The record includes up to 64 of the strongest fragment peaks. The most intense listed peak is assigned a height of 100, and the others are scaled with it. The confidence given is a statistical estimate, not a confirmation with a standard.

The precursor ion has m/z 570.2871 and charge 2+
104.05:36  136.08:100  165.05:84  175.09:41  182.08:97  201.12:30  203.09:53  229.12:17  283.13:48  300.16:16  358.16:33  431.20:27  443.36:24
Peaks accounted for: 182.08 [y1+] | 283.13 [y2+] | 203.09 [b2+] | 431.20 [b4+] | 175.09 [a2+] | 201.12 [LD-CO internal] | 229.12 [LD internal] | 300.16 [ALD internal] | 358.16 [DIE internal] | 104.05 [M immonium] | 136.08 [Y immonium]
Rank 1: MALDIEIATY
Confidence: 90%
Modifications: none
Molecular formula: C51H82N10O17S
Explained intensity: 82%
Cleavages seen: 4 of 9
Cleavage: one end was not made by the enzyme

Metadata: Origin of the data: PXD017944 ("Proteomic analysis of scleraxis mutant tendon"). Species of origin: Mus musculus. Sample details: material: plantaris tendon; genotype: scleraxis mutant; treatment: mechanical overload; time: 7 days overload; extract: 4 M guanidine-HCl soluble fraction. The digestion used trypsin. The instrument in this experiment was Q Exactive.